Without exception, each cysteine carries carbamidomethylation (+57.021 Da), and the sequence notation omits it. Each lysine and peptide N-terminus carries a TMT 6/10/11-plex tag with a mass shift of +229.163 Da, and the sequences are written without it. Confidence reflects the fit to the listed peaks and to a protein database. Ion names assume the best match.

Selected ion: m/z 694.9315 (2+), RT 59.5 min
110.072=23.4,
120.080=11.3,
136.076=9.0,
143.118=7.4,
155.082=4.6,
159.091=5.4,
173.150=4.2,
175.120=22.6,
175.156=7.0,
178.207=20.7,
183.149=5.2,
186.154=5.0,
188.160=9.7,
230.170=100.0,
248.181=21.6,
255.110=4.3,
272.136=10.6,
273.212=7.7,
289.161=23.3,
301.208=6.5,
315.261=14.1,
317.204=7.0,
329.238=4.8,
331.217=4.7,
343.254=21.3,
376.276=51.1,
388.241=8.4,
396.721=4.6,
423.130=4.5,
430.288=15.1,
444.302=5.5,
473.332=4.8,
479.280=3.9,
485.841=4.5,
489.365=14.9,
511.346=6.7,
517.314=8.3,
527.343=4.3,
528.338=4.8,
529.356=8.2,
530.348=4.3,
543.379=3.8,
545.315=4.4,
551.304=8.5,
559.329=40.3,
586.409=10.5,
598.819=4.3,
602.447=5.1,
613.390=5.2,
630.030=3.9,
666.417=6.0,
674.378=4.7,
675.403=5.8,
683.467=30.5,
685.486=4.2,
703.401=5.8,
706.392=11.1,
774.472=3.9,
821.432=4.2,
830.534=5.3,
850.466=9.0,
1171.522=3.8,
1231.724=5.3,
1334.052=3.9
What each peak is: {"y_1+": 376.276, "y_3+": 586.409, "y_4+": 683.467, "y_5+": 830.534, "b_1+": 343.254, "b_2+": 444.302, "b_3+": 559.329, "b_4+": 706.392, "a_1+": 315.261, "immonium F": 120.080, "intact tag": 230.170}
Assignment: LTDFPPIK - 99%
Modified residues: only the fixed ones
Formula: C61[13C]8H111N11[15N]2O16
Calculated monoisotopic mass: 1387.8481 Da
Precursor error: +0.3 ppm
Matched intensity: 43%
Source protein: Branched-chain alpha-ketoacid dehydrogenase kinase (Bckdk, O55028)
Protein positions: 136-143
Precursor neutral mass: 1387.848 Da

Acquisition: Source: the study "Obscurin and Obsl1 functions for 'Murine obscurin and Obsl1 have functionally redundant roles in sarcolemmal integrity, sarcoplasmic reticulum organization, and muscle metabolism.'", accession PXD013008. Derived from Mus musculus. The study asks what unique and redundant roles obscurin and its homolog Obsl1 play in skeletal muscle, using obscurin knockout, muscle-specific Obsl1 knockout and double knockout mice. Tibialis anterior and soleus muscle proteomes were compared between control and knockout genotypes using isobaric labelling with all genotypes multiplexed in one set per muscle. Recorded for this sample: run type: fraction series; material: soleus muscle. Protease: trypsin. Spectra were recorded on LTQ Orbitrap Elite using HCD fragmentation.